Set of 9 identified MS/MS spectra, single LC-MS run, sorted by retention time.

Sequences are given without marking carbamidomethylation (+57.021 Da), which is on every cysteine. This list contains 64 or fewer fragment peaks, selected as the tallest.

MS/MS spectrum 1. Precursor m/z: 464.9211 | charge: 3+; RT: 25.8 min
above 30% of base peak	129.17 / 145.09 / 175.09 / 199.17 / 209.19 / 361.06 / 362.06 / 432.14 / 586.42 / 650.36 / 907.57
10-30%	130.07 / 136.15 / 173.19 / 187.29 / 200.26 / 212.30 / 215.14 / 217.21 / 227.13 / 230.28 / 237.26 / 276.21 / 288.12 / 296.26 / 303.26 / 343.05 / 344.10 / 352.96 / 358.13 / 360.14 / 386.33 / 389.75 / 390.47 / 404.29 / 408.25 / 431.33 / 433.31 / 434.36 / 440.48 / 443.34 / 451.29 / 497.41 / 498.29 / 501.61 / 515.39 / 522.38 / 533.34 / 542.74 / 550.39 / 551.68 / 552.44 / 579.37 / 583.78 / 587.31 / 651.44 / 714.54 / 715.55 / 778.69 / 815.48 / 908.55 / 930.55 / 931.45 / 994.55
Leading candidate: LITADTKAEM(+15.99)KR
Match confidence: 0.99
Theoretical neutral mass: 1391.7443 Da; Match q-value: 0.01; Order not shown by the fragments: T6-K7, E9-M10
Interpreted peaks:
175.09,y1
199.17,a2
209.19,b2-H2O
227.13,b2
303.26,y2
389.75,y6++ or y10+++
432.14,y3-H2O
433.31,y3-H2O iso1
440.48,y7++
533.34,y9++
579.37,y4
583.78,y10++
650.36,y5
651.44,y5 iso1
994.55,y8

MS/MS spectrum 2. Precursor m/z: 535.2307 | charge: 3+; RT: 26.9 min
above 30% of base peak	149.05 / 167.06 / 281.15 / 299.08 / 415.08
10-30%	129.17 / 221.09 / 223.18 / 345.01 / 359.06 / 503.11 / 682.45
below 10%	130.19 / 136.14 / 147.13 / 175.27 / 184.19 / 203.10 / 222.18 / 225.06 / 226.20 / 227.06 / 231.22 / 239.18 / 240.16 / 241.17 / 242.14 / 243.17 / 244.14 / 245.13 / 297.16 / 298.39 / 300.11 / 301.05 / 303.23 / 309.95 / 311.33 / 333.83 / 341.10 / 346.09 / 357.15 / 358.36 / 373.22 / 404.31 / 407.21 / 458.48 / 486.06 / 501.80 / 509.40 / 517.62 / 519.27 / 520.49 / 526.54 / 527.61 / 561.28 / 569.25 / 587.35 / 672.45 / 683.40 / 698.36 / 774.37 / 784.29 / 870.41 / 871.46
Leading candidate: QMDETESTYDKEK
Match confidence: 0.90
Theoretical neutral mass: 1602.6719 Da; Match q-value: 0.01; Order not shown by the fragments: Q1-E6, S7-T8, K11-E12
Interpreted peaks:
129.17,y1-H2O
136.14,immonium Y
147.13,y1
242.14,b2-H2O
357.15,b3-H2O
404.31,y3
519.27,y4
682.45,y5
683.40,y5 iso1
870.41,y7
871.46,y7 iso1

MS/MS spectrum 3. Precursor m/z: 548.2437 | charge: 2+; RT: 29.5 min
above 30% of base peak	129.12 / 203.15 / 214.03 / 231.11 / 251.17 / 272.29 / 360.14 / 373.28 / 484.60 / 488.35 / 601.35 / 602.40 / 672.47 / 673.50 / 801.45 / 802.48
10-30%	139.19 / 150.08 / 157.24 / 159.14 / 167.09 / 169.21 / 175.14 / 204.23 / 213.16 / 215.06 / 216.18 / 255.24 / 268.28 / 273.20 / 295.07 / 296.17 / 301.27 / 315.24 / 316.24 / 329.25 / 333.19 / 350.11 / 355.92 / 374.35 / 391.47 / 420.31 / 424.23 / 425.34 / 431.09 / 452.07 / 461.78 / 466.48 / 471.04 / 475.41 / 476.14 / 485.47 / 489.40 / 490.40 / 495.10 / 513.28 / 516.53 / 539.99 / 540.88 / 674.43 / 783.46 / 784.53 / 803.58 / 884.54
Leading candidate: M(+15.99)M(+15.99)EAIDTPR
Match confidence: 0.99
Theoretical neutral mass: 1094.4736 Da; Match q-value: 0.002; Order not shown by the fragments: none
Interpreted peaks:
175.14,y1
255.24,y2-NH3
272.29,y2
295.07,b2
301.27,y5++
373.28,y3
374.35,y3 iso1
424.23,b3
488.35,y4
489.40,y4 iso1
601.35,y5
602.40,y5 iso1
672.47,y6
673.50,y6 iso1
783.46,y7-H2O
801.45,y7
802.48,y7 iso1

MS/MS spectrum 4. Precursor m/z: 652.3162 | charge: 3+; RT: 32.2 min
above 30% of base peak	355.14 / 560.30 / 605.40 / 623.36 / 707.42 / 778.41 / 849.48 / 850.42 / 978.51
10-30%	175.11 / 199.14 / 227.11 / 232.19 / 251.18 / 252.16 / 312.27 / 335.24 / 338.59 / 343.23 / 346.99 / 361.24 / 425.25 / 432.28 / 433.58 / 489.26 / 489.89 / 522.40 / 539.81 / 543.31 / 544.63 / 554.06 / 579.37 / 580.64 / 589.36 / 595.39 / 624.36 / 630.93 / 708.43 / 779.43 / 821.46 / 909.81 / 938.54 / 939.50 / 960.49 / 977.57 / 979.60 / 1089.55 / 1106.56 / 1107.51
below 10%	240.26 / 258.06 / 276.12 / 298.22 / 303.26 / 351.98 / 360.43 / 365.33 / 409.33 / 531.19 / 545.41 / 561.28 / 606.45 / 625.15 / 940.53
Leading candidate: HRDLTPEQEAAFQAEGR
Match confidence: 0.99
Theoretical neutral mass: 1953.9293 Da; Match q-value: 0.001; Order not shown by the fragments: R2-D3, P6-Q8, E9-A10
Interpreted peaks:
175.11,y1
232.19,y2
312.27,b5++
343.23,y3-H2O
361.24,y3
409.33,b3
425.25,y8++ or b7++
432.28,y4
489.26,b8++
489.89,y9++
522.40,b4
543.31,y5-NH3
554.06,y10++ or b9++
560.30,y5
561.28,y5 iso1
589.36,b10++
595.39,a5
605.40,b5-H2O
606.45,b5-H2O iso1
623.36,b5
624.36,b5 iso1
707.42,y6
708.43,y6 iso1
778.41,y7
779.43,y7 iso1
821.46,a7
849.48,y8 or b7
909.81,y16++
960.49,y9-H2O or b8-NH3
977.57,b8
978.51,y9
979.60,y9 iso1
1089.55,y10-NH3 or b9-NH3
1106.56,y10 or b9

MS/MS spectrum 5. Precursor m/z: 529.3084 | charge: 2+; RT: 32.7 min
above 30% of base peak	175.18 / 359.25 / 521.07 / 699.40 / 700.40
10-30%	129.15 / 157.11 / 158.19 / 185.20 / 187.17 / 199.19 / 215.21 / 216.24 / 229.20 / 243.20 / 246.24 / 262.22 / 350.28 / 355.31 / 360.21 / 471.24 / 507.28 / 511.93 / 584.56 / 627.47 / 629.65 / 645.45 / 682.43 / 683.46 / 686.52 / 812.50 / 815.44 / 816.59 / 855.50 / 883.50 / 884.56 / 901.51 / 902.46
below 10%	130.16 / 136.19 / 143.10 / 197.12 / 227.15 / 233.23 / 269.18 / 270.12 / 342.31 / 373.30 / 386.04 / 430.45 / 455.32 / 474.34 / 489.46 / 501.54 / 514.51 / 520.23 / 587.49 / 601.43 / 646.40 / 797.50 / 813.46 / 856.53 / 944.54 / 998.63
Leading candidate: RSQVLDLAR
Match confidence: 0.99
Theoretical neutral mass: 1056.6040 Da; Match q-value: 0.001; Order not shown by the fragments: S2-Q3
Interpreted peaks:
129.15,a1
157.11,y1-H2O
175.18,y1
227.15,b2-NH3
246.24,y2
359.25,y3
360.21,y3 iso1
471.24,b4
474.34,y4
520.23,prec-H2O++
587.49,y5
682.43,b6-NH3
683.46,b6-NH3 iso1
686.52,y6
699.40,b6
700.40,b6 iso1
797.50,y7-NH3
812.50,b7
813.46,b7 iso1
855.50,a8
883.50,b8
884.56,b8 iso1
901.51,y8
902.46,y8 iso1

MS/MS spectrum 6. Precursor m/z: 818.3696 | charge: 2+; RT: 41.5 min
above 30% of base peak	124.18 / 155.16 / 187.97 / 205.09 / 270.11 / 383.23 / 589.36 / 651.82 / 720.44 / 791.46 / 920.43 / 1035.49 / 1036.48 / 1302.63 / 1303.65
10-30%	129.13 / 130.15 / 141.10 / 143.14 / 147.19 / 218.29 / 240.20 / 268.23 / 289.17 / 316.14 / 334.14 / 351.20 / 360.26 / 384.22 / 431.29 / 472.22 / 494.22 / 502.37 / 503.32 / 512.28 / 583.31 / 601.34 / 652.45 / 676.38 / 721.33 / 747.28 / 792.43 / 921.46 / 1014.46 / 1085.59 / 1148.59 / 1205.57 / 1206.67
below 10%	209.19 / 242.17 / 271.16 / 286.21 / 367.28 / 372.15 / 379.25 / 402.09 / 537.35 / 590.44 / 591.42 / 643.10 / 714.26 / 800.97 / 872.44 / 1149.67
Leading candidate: GM(+15.99)EPGIDQAMTEAAAK
Match confidence: 0.99
Theoretical neutral mass: 1634.7280 Da; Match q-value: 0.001; Order not shown by the fragments: G1-M2, M10-E12
Interpreted peaks:
129.13,y1-H2O
147.19,y1
205.09,b2
218.29,y2
289.17,y3
316.14,b3-H2O
334.14,b3
360.26,y4
431.29,b4
472.22,y5-NH3
583.31,b6-H2O
601.34,b6
651.82,y13++
721.33,y7
792.43,y8
920.43,y9
921.46,y9 iso1
1035.49,y10
1036.48,y10 iso1
1148.59,y11
1149.67,y11 iso1
1205.57,y12
1206.67,y12 iso1
1302.63,y13
1303.65,y13 iso1

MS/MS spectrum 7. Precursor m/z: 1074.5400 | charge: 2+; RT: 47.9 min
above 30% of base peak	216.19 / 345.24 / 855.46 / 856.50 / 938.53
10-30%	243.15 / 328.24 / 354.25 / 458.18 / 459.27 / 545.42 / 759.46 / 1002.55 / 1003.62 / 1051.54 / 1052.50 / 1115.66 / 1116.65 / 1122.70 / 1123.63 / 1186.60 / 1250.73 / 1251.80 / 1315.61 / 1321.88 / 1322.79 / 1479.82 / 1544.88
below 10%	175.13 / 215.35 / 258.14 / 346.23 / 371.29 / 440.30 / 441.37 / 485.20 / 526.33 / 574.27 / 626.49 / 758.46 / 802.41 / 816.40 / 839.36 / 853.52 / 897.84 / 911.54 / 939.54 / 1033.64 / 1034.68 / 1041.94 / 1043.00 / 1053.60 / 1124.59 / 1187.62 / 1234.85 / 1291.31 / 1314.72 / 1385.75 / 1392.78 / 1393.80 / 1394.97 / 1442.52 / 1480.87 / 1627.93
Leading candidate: SQELFSAAQALM(+15.99)PGGVSSPVR
Match confidence: 0.99
Theoretical neutral mass: 2147.0681 Da; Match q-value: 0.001; Order not shown by the fragments: S1-Q2, L4-A7, G14-V16, P19-V20
Interpreted peaks:
175.13,y1
216.19,b2
328.24,b3-NH3
345.24,b3
354.25,y3-NH3
371.29,y3
441.37,b4-NH3 or y4-NH3
458.18,b4 or y4
545.42,y5
626.49,y6-H2O
758.46,y8
816.40,b8-H2O
855.46,y9
856.50,y9 iso1
1002.55,y10
1003.62,y10 iso1
1033.64,b10
1115.66,y11
1186.60,y12
1187.62,y12 iso1
1314.72,y13
1385.75,y14

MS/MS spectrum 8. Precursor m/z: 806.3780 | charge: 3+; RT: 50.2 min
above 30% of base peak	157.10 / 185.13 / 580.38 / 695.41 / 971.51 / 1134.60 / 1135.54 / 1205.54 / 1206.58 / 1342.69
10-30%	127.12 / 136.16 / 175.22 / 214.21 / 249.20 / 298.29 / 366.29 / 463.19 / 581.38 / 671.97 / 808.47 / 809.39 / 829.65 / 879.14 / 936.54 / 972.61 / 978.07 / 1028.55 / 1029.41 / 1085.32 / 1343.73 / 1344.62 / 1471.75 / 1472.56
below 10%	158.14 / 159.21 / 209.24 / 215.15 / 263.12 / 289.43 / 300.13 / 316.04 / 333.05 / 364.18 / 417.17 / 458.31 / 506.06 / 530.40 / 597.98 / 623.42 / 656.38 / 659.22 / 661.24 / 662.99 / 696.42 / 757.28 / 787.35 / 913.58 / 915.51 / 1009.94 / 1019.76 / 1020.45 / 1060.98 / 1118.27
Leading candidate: ALLTM(+15.99)DVWEHAYYLDYQNR
Match confidence: 0.99
Theoretical neutral mass: 2416.1158 Da; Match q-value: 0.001; Order not shown by the fragments: A1-L2
Interpreted peaks:
136.16,immonium Y
157.10,y1-H2O or a2
175.22,y1
185.13,b2
209.24,y3++
289.43,y2
298.29,b3
417.17,y3
580.38,y4
581.38,y4 iso1
597.98,b10-H2O++
662.99,y10-H2O++
671.97,y10++
695.41,y5
696.42,y5 iso1
808.47,y6
809.39,y6 iso1
829.65,y12++
879.14,y13++
936.54,y14++
971.51,y7
972.61,y7 iso1
1009.94,y15++
1134.60,y8
1135.54,y8 iso1
1205.54,y9
1206.58,y9 iso1
1342.69,y10
1343.73,y10 iso1
1471.75,y11
1472.56,y11 iso1

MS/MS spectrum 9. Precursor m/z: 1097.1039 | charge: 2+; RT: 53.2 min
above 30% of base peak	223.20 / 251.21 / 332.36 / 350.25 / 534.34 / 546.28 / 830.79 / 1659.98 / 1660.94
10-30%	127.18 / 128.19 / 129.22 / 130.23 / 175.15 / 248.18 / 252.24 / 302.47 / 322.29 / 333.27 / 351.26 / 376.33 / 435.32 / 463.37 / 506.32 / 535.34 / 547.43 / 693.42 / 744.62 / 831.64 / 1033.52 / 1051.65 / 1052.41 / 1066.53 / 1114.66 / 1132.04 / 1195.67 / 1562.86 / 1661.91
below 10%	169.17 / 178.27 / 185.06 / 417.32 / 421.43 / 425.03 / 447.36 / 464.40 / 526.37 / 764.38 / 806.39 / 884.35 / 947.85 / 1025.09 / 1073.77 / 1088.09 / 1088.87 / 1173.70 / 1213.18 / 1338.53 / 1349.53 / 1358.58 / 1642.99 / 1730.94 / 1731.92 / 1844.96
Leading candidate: HLVIAPPFTAISTLADVGAGSR
Match confidence: 0.90
Theoretical neutral mass: 2192.1954 Da; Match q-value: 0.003; Order not shown by the fragments: H1-L2, P7-I11, S12-D16, G18-S21
Interpreted peaks:
175.15,y1
223.20,a2
251.21,b2
322.29,a3
332.36,b3-H2O
350.25,b3
351.26,b3 iso1
435.32,a4
447.36,y5
463.37,b4
506.32,a5
534.34,b5
546.28,y6
547.43,y6 iso1
830.79,y17++
1033.52,y11
1088.09,prec-H2O++
1562.86,y16
1659.98,y17
1730.94,y18
1731.92,y18 iso1

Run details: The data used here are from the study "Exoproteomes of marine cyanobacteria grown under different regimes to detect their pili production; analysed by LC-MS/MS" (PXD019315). Organism(s): Synechococcus sp. Sample details: strain: WH7803; genotype: wild type; medium: ASW medium. The protease here was trypsin. Fragmentation by HCD; spectra measured on Orbitrap Fusion. MS2 resolution: low (0.5 m/z tolerance).